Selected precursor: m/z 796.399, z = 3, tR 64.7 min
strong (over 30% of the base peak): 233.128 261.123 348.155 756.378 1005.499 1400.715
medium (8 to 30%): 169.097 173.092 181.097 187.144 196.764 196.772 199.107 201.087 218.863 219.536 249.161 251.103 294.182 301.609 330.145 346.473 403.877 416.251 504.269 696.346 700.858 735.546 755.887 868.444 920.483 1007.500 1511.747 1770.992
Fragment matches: y4 at 416.251, y8 at 868.444, y9 at 1005.499, y13 at 1400.715, y13++ at 700.858, y17++ at 920.483, b2 at 201.087, y14-NH3 at 1511.747, y14-H2O++ at 755.887, y14-NH3++ at 756.378, a2 at 173.092, PYS-H2O internal at 330.145, PYS internal at 348.155, PANIHY internal at 696.346
Top candidate: EAPYSPTIQPANIHYTSTPTAK, 0.90
Elemental formula: C107H163N27O35
Monoisotopic mass: 2386.1805 Da
Explained intensity: 49%
Cleavages seen: 6 of 21
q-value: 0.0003
Precursor neutral mass: 2386.175 Da
Residues whose order the peaks leave open: E1-A2, P3-S5, P6-Q9, P10-I13, Y15-T18, P19-K22

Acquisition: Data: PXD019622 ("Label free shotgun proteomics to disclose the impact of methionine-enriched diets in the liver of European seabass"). Species: Dicentrarchus labrax. Sample conditions: material: liver; time: 85 days of feeding. Cleavage enzyme: trypsin. Spectra were acquired on Q Exactive.